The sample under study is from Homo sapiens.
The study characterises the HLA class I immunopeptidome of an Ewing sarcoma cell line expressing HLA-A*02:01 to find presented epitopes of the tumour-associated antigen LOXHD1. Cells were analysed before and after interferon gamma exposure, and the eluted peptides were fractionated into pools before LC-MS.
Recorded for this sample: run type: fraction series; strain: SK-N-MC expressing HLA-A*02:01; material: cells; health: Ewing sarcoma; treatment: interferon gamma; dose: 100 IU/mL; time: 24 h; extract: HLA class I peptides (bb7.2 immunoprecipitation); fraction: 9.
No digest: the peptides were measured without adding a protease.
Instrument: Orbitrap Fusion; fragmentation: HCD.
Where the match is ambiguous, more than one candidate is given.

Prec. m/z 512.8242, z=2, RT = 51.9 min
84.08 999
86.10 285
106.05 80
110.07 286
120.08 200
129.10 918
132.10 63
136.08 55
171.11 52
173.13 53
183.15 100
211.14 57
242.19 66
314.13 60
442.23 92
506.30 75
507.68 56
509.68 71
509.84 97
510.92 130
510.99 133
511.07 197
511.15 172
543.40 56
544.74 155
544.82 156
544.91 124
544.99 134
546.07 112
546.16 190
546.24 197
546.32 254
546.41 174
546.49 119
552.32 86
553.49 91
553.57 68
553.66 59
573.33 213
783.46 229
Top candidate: KLPLPESLK
Certainty: very low, 30%
Other candidates: KLPLPTDKI [very low, 30%]
More than one sequence is compatible with the scan.
Measured neutral mass: 1023.634 Da
Interpreted peaks, taking the likeliest candidate: 84.08 -> imm(K-NH3), 86.10 -> imm(L/I), 129.10 -> y1-H2O, 242.19 -> b2, 573.33 -> y5, 783.46 -> y7